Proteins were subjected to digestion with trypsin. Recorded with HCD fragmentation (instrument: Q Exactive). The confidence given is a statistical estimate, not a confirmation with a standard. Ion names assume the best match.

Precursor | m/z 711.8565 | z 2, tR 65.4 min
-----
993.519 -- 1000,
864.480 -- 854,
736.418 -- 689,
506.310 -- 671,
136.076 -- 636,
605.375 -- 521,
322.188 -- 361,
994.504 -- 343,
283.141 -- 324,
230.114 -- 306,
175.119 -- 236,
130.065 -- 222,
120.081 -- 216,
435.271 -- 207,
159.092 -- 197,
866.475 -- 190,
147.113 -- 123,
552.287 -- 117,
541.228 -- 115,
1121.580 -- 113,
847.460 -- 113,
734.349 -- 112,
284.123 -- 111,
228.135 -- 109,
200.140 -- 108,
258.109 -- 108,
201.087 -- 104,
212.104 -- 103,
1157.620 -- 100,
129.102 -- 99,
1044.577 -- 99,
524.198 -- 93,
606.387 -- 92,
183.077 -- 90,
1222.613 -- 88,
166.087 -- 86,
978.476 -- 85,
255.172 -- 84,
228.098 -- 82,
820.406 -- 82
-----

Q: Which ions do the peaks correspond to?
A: 120.081 (Imm-F); 175.119 (y_1); 183.077 (b_2-H2O); 201.087 (b_2); 212.104 (int(TQ-H2O)); 230.114 (int(TQ)); 258.109 (int(QE)); 284.123 (b_3-H2O); 322.188 (y_2); 435.271 (y_3); 506.310 (y_4); 541.228 (b_5-H2O); 552.287 (y_9-H2O^2+); 605.375 (y_5); 736.418 (y_6); 847.460 (y_7-NH3); 864.480 (y_7); 993.519 (y_8); 1121.580 (y_9); 1222.613 (y_10)

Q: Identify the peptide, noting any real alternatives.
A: EATQEQMVALFR
Posterior probability: 99%

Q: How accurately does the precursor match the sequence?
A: The theoretical m/z is 711.8559, which gives an error of +0.8 ppm.

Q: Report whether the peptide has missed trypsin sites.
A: It has none.

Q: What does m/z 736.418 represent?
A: That peak, m/z 736.418, is y_6: the last 6 residues (MVALFR), charge 1+.